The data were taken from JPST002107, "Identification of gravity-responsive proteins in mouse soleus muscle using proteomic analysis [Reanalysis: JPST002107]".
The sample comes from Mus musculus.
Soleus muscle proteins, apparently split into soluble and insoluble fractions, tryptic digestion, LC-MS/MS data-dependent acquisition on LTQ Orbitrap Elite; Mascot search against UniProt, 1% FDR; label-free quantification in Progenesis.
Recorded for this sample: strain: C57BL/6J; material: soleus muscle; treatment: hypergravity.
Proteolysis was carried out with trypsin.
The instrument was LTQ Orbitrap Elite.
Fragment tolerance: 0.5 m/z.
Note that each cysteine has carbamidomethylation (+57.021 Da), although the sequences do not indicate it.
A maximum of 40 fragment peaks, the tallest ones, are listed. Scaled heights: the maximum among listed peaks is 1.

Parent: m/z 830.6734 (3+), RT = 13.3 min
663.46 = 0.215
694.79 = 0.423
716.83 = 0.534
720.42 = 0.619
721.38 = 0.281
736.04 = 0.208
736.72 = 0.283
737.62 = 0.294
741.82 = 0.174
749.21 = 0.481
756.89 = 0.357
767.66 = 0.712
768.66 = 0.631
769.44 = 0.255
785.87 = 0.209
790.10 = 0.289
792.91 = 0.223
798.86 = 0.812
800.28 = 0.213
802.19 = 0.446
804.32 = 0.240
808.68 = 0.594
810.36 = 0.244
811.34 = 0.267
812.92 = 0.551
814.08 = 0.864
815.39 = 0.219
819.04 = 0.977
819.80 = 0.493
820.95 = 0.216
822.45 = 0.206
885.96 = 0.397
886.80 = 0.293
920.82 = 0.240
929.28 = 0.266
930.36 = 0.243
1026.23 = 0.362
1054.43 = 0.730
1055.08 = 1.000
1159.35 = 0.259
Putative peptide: STGHGGHCTNCRDNTDGAKCER
Conf.: 60%
Fragment ions:
* 663.46 = y5 or b12 2+
* 720.42 = y6
* 721.38 = y6 isotope
* 749.21 = y19 3+
* 885.96 = b16 2+
* 929.28 = y15 2+
* 1026.23 = y17 2+
* 1054.43 = y18 2+